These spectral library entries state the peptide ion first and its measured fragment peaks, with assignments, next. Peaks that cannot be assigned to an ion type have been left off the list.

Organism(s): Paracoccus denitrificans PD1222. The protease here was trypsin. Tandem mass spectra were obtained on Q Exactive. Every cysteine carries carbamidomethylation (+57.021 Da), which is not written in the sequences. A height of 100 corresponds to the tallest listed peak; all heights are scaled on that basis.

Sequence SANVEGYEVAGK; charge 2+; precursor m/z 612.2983
87.056	100	immonium N
102.055	24	immonium E
129.102	40	y1-H2O
130.086	8	y1-NH3
131.082	80	a2
136.076	13	immonium Y
147.113	36	y1
159.077	73	b2
186.088	8	internal AN
186.124	85	y2-H2O
204.134	41	y2
214.119	29	internal NV
273.119	100	b3
275.171	61	y3
285.155	8	internal ANV
343.159	10	internal NVE
344.192	27	a4
350.136	10	internal EGY
372.188	24	b4
374.239	23	y4
503.279	11	y5
723.365	84	y7
834.393	24	y8-H2O
852.411	90	y8
951.474	13	y9
Conf.: 0.99

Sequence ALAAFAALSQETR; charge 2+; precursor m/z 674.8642
101.071	8	immonium Q
102.056	10	immonium E
115.087	7	internal AA-CO
120.081	81	immonium F
143.082	8	internal AA
157.133	61	a2
158.093	6	y1-NH3
173.129	8	internal LS-CO
175.119	53	y1
185.129	100	b2
201.123	11	internal LS
219.112	19	internal AF
256.166	85	b3
272.162	7	internal ALS
276.168	22	y2
290.151	35	internal AAF
299.209	8	a4
327.203	32	b4
361.188	33	internal AAFA
446.274	12	a5
474.267	10	b5
533.267	19	y4
620.300	56	y5
733.384	55	y6
804.419	76	y7
875.460	91	y8
1022.533	69	y9
1093.557	34	y10
1164.588	30	y11
Conf.: 0.99

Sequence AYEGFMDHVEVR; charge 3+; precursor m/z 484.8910
102.056	5	immonium E
104.053	7	immonium M
110.072	8	immonium H
112.088	1	immonium R-NH3
120.081	27	immonium F
136.076	100	immonium Y
158.092	3	y1-NH3
169.061	3	internal EG-H2O
175.119	14	y1
177.102	9	internal GF-CO
187.071	6	internal EG
205.097	4	internal GF
207.113	73	a2
225.098	2	internal DH-CO
229.119	2	internal VE
235.108	13	b2
247.074	2	internal MD
253.093	2	internal DH
257.161	2	y2-NH3
265.118	6	internal YE-CO
274.187	24	y2
293.113	3	internal YE
316.131	3	internal EGF-H2O
320.182	9	y5++
334.140	6	internal EGF
350.135	2	internal YEG
368.689	1	y6-H2O++
377.697	6	y6++
384.134	2	internal MDH
403.230	12	y3
434.210	2	y7-H2O++
443.216	8	y7++
502.299	14	y4
516.751	6	y8++
545.261	16	y9++
600.777	15	y10-H2O++
609.782	10	y10++
639.357	19	y5
691.312	2	y11++
754.383	18	y6
885.424	12	y7
1032.487	2	y8
1089.512	3	y9
Conf.: 0.99

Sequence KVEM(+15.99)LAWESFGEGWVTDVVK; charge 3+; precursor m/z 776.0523
185.129	10	internal LA
187.072	34	internal GE
201.123	12	internal VT
205.098	11	internal FG
207.114	35	internal SF-CO
216.115	9	internal GW-CO
228.173	8	b2
235.108	9	internal SF
244.109	16	internal GW
246.182	13	y2
292.128	9	internal SFG
357.215	10	b3
415.218	12	internal VTDV
460.278	11	y4
561.328	58	y5
624.375	10	b6-CH4SO
660.395	100	y6
688.375	73	b6
846.469	18	y7
874.452	16	b7
903.494	82	y8
1003.495	15	b8
1032.538	31	y9
1072.517	47	b9-H2O
1089.562	54	y10
1090.535	60	b9
1323.675	51	y12
Conf.: 0.99